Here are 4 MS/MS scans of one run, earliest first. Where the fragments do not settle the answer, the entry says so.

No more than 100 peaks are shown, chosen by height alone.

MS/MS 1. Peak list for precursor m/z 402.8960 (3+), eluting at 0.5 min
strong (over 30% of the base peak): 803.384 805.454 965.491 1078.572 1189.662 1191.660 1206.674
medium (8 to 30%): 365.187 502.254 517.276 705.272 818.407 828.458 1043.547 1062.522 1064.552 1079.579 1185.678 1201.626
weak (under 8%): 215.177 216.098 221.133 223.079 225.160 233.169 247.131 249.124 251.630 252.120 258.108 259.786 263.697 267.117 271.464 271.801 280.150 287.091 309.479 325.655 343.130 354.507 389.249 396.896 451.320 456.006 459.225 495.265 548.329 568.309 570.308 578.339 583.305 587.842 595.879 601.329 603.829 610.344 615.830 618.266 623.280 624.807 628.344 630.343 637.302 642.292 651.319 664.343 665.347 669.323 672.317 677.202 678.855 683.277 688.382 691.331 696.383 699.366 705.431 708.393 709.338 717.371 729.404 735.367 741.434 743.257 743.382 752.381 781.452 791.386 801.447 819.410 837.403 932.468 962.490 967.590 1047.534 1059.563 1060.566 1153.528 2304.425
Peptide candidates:
1) KLFTSKHSMK	99%
Monoisotopic mass: 1205.6591 Da
Observed mass: 1205.666 Da
Fragment assignments:
mz,ion
225.160,b2-NH3
251.630,y4²⁺
365.187,y3
389.249,b3
396.896,precursor-H2O³⁺
502.254,y4
630.343,y5
699.366,y6-H2O
705.431,b6
717.371,y6
818.407,y7
819.410,y7+i
965.491,y8
1043.547,b9-NH3
1078.572,y9
1079.579,y9+i
1206.674,precursor

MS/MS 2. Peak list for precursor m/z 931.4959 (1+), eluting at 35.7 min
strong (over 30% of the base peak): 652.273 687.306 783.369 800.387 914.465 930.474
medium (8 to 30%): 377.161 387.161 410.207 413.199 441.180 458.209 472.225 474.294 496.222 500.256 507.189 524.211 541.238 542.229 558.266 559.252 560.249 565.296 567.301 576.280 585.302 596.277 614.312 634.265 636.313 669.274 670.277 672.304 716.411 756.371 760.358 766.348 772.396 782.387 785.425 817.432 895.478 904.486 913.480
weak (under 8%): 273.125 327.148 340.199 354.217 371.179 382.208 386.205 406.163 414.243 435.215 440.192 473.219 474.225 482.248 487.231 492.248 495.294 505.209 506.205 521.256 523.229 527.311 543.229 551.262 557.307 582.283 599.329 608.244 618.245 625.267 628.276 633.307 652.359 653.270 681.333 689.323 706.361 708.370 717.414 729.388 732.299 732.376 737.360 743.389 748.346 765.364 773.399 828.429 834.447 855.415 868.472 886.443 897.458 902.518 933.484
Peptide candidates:
1) SQGNATQLI	80%
2) NSQQTQLL	20%
The fragments do not clearly separate these candidates.
Observed mass: 930.489 Da
Fragment assignments for the leading candidate:
mz,ion
273.125,b3
387.161,b4
414.243,int. ATQL
440.192,b5-H2O
441.180,b5-NH3
458.209,b5
474.294,y4
527.311,y5-H2O
541.238,b6-H2O
542.229,b6-NH3
543.229,b6-NH3+i
559.252,b6
560.249,b6+i
669.274,b7-H2O
670.277,b7-H2O+i
687.306,b7
716.411,y7
717.414,y7+i
772.396,a8
773.399,a8+i
782.387,b8-H2O
783.369,b8-NH3
800.387,b8
913.480,precursor-H2O
914.465,precursor-NH3

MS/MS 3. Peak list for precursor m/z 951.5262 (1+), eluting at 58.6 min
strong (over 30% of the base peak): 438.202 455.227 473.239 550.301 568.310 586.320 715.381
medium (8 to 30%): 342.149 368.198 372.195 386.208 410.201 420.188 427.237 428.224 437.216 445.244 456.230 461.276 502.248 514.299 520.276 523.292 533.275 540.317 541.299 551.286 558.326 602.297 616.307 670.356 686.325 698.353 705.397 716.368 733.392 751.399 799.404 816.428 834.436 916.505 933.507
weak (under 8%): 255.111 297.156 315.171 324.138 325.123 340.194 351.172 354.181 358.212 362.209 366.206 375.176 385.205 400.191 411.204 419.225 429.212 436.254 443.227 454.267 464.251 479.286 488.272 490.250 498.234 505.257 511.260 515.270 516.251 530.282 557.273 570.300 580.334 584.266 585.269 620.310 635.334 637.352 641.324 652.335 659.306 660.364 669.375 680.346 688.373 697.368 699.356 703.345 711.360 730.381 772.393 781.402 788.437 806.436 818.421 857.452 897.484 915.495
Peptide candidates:
1) SLNGTIFTV	99%
Monoisotopic mass: 950.5073 Da
From protein: Bromodomain and PHD finger-containing protein 3 (BRPF3, Q9ULD4)
Protein's organism: Homo sapiens
Observed mass: 950.519 Da
Fragment assignments:
mz,ion
315.171,b3
354.181,b4-H2O
362.209,int. TIF
366.206,y3
372.195,b4
386.208,int. LNGT
419.225,int. GTIF
445.244,a5
455.227,b5-H2O
456.230,b5-H2O+i
461.276,y4-H2O
473.239,b5
479.286,y4
558.326,a6
568.310,b6-H2O
580.334,y5
586.320,b6
637.352,y6
705.397,a7
715.381,b7-H2O
716.368,b7-NH3
733.392,b7
751.399,y7
806.436,a8
816.428,b8-H2O
834.436,b8
933.507,precursor-H2O

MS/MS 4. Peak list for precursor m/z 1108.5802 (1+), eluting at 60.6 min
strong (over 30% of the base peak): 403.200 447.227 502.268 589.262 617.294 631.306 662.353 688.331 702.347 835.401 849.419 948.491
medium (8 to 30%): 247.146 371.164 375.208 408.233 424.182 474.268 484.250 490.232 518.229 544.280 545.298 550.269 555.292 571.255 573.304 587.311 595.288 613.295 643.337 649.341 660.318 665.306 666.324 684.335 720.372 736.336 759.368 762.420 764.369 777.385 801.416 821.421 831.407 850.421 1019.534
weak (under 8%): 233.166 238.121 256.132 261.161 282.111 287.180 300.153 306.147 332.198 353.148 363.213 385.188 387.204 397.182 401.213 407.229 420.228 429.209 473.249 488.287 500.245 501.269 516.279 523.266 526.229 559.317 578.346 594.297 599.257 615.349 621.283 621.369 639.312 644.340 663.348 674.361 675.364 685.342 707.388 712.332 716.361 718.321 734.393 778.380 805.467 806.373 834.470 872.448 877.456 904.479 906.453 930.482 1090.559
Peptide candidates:
1) FLADPSAFVAA	99%
Monoisotopic mass: 1107.5601 Da
Observed mass: 1107.573 Da
Fragment assignments:
mz,ion
233.166,a2
238.121,int. PSA-H2O
256.132,int. PSA
261.161,b2
300.153,int. LAD
306.147,int. SAF
332.198,b3
371.164,int. ADPS
403.200,int. PSAF
407.229,y4
447.227,b4
502.268,int. PSAFV
516.279,a5
544.280,b5
573.304,int. PSAFVA
613.295,b6-H2O
631.306,b6
662.353,y7
663.348,y7+i
674.361,a7
675.364,a7+i
684.335,b7-H2O
685.342,b7-H2O+i
702.347,b7
759.368,y8-H2O
777.385,y8
778.380,y8+i
821.421,a8
831.407,b8-H2O
849.419,b8
850.421,b8+i
930.482,b9-H2O
948.491,b9
1019.534,b10
1090.559,precursor-H2O

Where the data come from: This one is from Homo sapiens. The study asks how interferon-alpha changes the HLA class I peptide repertoire presented by pancreatic beta cells, relevant to type 1 diabetes. This dataset holds the validation arm: HLA-I-bound peptides eluted from untreated primary human islet preparations from two non-diabetic donors, each injected twice. Sample conditions: material: pancreatic islets; clinical group: non-diabetic donor; treatment: none (untreated); extract: HLA class I-bound peptides (W6/32 immunoprecipitation). Protease treatment was omitted before the peptides were measured. Instrument = timsTOF SCP.